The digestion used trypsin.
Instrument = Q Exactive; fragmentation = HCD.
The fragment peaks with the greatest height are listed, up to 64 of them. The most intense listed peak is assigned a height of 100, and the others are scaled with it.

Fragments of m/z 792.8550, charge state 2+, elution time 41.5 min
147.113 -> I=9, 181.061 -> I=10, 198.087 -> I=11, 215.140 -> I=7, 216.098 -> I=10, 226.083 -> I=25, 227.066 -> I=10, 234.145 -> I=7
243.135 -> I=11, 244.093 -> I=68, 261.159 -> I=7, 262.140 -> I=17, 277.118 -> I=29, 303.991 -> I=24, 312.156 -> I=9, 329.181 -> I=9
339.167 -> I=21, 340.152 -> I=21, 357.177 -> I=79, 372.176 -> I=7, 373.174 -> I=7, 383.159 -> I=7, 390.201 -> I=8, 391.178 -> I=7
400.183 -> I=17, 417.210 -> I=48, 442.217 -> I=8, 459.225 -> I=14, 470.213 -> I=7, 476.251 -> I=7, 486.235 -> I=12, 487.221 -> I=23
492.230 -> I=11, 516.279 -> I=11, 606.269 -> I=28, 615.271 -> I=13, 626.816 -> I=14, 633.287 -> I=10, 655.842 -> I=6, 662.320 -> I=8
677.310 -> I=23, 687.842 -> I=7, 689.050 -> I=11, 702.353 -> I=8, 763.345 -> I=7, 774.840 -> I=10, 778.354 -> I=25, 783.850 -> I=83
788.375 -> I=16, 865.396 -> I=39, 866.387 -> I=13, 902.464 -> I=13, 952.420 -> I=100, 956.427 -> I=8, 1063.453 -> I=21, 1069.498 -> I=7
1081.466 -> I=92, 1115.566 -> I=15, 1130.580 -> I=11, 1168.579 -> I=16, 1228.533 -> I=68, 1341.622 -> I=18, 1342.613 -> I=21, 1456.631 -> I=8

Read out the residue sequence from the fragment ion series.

Neutral mass 1583.695 Da (precursor m/z 792.8550, 2+).

y series | from C-terminus | start H2O + H+ (19.018):
y1 147.113: +128.095 = K
y2 262.140: +115.027 = D
y3 391.178: +129.038 = E
y4 492.230: +101.052 = T
y5 606.269: +114.039 = N
y6 677.310: +71.041 = A
y7 778.354: +101.044 = T
y8 865.396: +87.042 = S
y9 952.420: +87.024 = S
y10 1081.466: +129.046 = E
y11 1228.533: +147.067 = F
y12 1341.622: +113.089 = L/I
y13 1456.631: +115.009 = D
The last y ion falls 128.07 short of MH+, which corresponds to Q

The b series goes from the N-terminus, and its starting value is a proton (1.007):
b2 244.093: +243.086 = a gap (could be D + Q, or E + N, or G + W, in either order)
b3 357.177: +113.084 = L/I
b5 633.287: +276.110 = a gap (could be E + F, in either order)

So the match is QDLFESSTANTEDK, and its mass works out to 1583.695 Da. The steps do not tell L from I, so the letters chosen there are not shown by the ladders.

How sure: secure
Assigned peaks: y1 147.113 | a2 216.098 | b2-H2O 226.083 | b2-NH3 227.066 | b2 244.093 | internal LF 261.159 | y2 262.140 | internal FE 277.118 | a3 329.181 | b3-H2O 339.167 | b3-NH3 340.152 | b3 357.177 | y3-H2O 373.174 | internal LFE 390.201 | y3 391.178 | b4-H2O 486.235 | b4-NH3 487.221 | y4 492.230 | y5 606.269 | b5-H2O 615.271 | b5 633.287 | y6 677.310 | y7 778.354 | p-H2O++ 783.850 | y8 865.396 | y9 952.420 | y10-H2O 1063.453 | y10 1081.466 | y11 1228.533 | y12 1341.622 | y13 1456.631